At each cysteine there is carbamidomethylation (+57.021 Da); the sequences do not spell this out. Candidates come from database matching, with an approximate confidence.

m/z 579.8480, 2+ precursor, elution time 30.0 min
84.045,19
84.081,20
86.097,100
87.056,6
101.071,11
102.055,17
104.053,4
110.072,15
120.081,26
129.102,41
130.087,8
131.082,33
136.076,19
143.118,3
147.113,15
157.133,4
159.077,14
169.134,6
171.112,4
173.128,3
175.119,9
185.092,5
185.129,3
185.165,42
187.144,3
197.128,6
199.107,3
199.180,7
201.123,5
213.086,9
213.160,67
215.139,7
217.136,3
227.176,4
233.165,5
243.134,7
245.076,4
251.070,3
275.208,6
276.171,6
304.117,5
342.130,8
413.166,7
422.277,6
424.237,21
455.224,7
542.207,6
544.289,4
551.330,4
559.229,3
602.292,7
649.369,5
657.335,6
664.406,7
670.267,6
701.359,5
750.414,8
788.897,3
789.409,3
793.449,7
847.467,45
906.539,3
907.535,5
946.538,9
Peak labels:
84.045,Imm-Q-NH3
84.081,Imm-K-NH3
86.097,Imm-L/I
101.071,Imm-Q
120.081,Imm-F
129.102,y1-H2O
130.087,y1-NH3
147.113,y1
169.134,VP-CO internal
171.112,PT-CO internal
185.165,a2
197.128,VP internal
199.107,PT internal
213.160,b2
424.237,y7++
455.224,PTQQ internal
602.292,PTQQF internal
649.369,y5
701.359,PTQQFV internal
750.414,y6
847.467,y7
946.538,y8
Rank 1: VLVPTQQFVK (0.99)
Mods: none
Molecular formula: C55H91N13O14
Precursor mass error: +0.5 ppm
Matched intensity: 62%
Bonds covered: 5 of 9
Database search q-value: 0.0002
Stretches of unproven order: V1-L2, Q6-V9

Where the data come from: Source organism: Pocillopora acuta. Pools of 10 larvae extracted with TFA and neutralised with Tris, reduced (TCEP), alkylated (chloroacetamide), trypsin-digested and C18-desalted. NanoLC on CSH C18 with a 45 min gradient, Q Exactive HF, positive ESI, Top20 DDA. Sample details: material: whole larvae (pool of 10); time: planula larva. Proteolytic enzyme: trypsin. How were the spectra acquired? On Q Exactive HF, using HCD.